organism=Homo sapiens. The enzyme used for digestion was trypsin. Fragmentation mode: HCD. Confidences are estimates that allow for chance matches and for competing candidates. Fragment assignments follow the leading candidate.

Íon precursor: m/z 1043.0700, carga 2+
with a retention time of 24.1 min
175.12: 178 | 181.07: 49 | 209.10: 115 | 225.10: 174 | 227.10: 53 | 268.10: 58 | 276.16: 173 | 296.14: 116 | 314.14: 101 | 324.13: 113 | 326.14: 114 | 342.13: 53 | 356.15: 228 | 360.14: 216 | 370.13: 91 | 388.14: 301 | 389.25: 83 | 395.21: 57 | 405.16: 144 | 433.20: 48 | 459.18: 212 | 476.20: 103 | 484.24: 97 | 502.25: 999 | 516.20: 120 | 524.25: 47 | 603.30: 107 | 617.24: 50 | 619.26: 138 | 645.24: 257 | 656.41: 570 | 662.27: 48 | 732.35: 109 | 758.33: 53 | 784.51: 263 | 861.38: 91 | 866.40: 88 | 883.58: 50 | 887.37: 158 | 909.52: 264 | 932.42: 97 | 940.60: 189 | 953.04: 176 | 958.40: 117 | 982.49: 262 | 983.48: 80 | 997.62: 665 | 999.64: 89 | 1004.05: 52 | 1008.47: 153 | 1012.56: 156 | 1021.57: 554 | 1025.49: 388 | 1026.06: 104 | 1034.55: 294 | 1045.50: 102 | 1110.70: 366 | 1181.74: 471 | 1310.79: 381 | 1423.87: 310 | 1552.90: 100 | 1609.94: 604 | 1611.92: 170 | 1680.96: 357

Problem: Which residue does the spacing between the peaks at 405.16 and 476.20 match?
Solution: The separation is 71.04, consistent with alanine (A) at residue mass 71.04.

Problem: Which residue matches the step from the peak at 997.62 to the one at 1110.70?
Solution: The distance between the peaks is 113.08, which fits the residue mass of leucine or isoleucine (L/I), 113.08.

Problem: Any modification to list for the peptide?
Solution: Yes, this peptide carries carbamylation on the N-terminus.

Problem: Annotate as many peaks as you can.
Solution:
y1 +R 175.12
y3 +LT 389.25
y6 +PAV 656.41
y7 +K 784.51
y8 +V 883.58
y9 +G 940.60
y10 +G 997.62
y11 +L 1110.70
y12 +A 1181.74
y13 +E 1310.79
y14 +L 1423.87
y15 +E 1552.90
y16 +G 1609.94
y17 +A 1680.96
y18^2 +H 909.52
y19^2 +S 953.04
b1 +(carb)-H 181.07
b2 +S 268.10
b3 +H 405.16
b4 +A 476.20
b6 +GE 662.27
prec-17^2 1034.55
int. HA 209.10
int. SH 225.10
int. SHA 296.14

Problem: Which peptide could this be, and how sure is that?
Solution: (carb)-HSHAGELEALGGVKPAVLTR (prob. 90%)

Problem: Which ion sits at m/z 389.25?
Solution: m/z: 389.25 | Ion: y3 | Description: the last 3 residues (LTR), charge 1+